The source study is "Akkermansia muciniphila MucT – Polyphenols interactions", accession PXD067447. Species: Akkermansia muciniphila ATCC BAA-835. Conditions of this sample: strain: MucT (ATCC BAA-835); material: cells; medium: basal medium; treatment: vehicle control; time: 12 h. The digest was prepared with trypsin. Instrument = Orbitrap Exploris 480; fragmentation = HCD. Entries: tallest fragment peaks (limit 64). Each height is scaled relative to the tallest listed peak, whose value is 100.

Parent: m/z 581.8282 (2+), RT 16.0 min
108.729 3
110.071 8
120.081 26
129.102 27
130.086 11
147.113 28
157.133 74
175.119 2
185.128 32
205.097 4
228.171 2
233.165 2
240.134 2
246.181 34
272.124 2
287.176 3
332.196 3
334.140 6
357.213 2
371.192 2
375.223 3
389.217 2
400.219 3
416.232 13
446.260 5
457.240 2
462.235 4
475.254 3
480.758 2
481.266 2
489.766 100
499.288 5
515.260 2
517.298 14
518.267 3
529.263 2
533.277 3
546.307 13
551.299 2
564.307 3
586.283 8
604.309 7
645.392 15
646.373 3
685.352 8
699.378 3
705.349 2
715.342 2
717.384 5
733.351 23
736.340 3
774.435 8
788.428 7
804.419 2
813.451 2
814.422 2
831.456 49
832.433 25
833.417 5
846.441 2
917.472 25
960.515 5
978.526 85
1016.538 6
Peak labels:
y1	147.113
y2	246.181
y3	375.223
y4	446.260
y5	517.298
y6	645.392
y7	774.435
y8	831.456
y8^2	416.232
y9	978.526
y9^2	489.766
y10^2	546.307
b2	185.128
b3	332.196
b4	389.217
b8	788.428
b9	917.472
b10	1016.538
y1-H2O	129.102
y1-NH3	130.086
y2-H2O	228.171
y3-H2O	357.213
y5-H2O	499.288
y8-H2O	813.451
y8-NH3	814.422
y9-H2O	960.515
y9-H2O^2	480.758
b7-H2O	699.378
a2	157.133
int FG	205.097
int AAE	272.124
int FGE	334.140
int AAEV	371.192
int EKAA	400.219
int FGEK	462.235
imm. F	120.081
Suggested sequence: AIFGEKAAEVK
Reliability: 0.99
Protein: DNA-directed RNA polymerase subunit beta (rpoB, B2UQY2)
Measured neutral mass: 1161.642 Da